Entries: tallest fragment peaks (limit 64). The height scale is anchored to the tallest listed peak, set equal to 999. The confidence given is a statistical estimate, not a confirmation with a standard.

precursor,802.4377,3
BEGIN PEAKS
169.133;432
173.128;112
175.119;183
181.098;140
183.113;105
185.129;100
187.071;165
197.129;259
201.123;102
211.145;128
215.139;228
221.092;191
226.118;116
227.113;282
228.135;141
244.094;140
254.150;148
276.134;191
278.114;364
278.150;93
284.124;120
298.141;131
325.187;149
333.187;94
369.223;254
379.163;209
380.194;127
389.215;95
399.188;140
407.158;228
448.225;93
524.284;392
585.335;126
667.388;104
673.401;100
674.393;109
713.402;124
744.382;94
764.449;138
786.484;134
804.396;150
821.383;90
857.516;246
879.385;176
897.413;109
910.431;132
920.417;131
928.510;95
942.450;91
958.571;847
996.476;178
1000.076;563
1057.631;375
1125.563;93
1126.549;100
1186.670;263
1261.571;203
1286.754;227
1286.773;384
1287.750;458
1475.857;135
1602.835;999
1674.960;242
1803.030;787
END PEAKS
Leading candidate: YGGEPVGAFLQPSLRPLVPSIAH
How sure: probable, 90%
Lower-ranked matches: none found
Theoretical neutral mass: 2404.2903 Da
Mass error: +0.4 ppm
Matched intensity: 34%
Backbone bonds with an ion: 9 of 22
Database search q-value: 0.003
From protein: Glycogen debranching enzyme isoform X2 (agla, A0AC58H2E3)
Protein's organism: Danio rerio
Specificity: one end was not made by the enzyme
Order not shown by the fragments: Y1-G2, P5-V6, G7-A8, L10-Q11, P12-V18, P19-I21, A22-H23
Interpreted peaks:
* 227.11 = y2
* 524.28 = y5
* 1286.75 = y12
* 764.45 = y14++
* 1674.96 = y15
* 1803.03 = y17
* 1000.08 = y19++
* 221.09 = b2
* 278.11 = b3
* 407.16 = b4
* 379.16 = a4
* 228.14 = internal-VGA
* 244.09 = internal-GGE
* 254.15 = internal-PVG
* 276.13 = internal-GAF
* 284.12 = internal-GEP
* 325.19 = internal-PVGA
* 585.34 = internal-PVGAFL

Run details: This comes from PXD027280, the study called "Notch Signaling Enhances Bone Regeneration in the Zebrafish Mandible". organism=Danio rerio. The sample: material: regenerating mandible tissue. The sample was digested using trypsin. Instrument of acquisition: Q Exactive HF. The peak lists were processed by MaxQuant, which moves fragments of known charge to their 1+ m/z.